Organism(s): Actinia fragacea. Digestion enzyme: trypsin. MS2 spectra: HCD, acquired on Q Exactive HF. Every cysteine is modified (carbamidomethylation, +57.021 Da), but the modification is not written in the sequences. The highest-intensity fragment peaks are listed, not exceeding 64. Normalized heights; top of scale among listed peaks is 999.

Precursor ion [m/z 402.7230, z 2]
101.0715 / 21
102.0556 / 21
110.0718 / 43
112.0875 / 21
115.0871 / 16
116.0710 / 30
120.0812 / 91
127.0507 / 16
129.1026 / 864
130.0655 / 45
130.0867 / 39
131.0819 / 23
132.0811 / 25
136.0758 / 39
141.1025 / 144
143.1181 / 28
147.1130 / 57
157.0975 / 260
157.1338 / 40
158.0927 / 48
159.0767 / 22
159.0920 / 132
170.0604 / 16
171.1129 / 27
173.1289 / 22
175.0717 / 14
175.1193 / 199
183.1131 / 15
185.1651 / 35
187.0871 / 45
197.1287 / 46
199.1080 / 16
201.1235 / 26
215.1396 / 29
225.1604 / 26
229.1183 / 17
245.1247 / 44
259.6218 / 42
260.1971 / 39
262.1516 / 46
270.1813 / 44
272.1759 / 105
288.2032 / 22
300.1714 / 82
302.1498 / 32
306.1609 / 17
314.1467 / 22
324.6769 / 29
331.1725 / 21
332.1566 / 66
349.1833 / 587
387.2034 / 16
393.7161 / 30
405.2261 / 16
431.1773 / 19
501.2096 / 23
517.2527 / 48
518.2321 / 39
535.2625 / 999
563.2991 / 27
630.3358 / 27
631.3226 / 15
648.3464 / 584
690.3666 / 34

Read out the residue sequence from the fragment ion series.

The precursor at m/z 402.7230 with charge 2+ has a neutral mass of 803.431 Da.

y ladder, read from the C-terminal end, beginning with water plus a proton (19.018):
y1 175.1193: +156.1015 = R
y2 262.1516: +87.0323 = S
y3 349.1833: +87.0317 = S
y4 535.2625: +186.0792 = W
y5 648.3464: +113.0839 = L/I
From: last y ion; to: whole peptide (MH+); difference: 156.09 = a gap consistent with R, or G + V

b series, read from the N-terminus, starting from a proton (1.007):
b ion 157.0975: +156.0902 = a gap consistent with R, or G + V
b ion 270.1813: +113.0838 = L/I

That gives <gap 156.0902>LWSSR; these steps do not settle the rest. L = Leu or Ile.

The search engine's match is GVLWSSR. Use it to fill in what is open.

156.0902: GV, 156.090 by calculation
Peptide mass: 803.429 Da (calculated).

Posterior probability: 99%
Matched peaks:
y1: 175.1193
y2: 262.1516
y3: 349.1833
y4: 535.2625
y5: 648.3464
y5(2+): 324.6769
b2: 157.0975
b3: 270.1813
y1-NH3: 158.0927
y2-NH3: 245.1247
y3-H2O: 331.1725
y3-NH3: 332.1566
y4-H2O: 517.2527
y4-NH3: 518.2321
y4-NH3(2+): 259.6218
y5-NH3: 631.3226
a2: 129.1026
parent-H2O(2+): 393.7161
int. SS: 175.0717
int. LW-CO: 272.1759
int. LW: 300.1714
int. LWS: 387.2034
imm R-NH3: 112.0875
imm W: 159.0920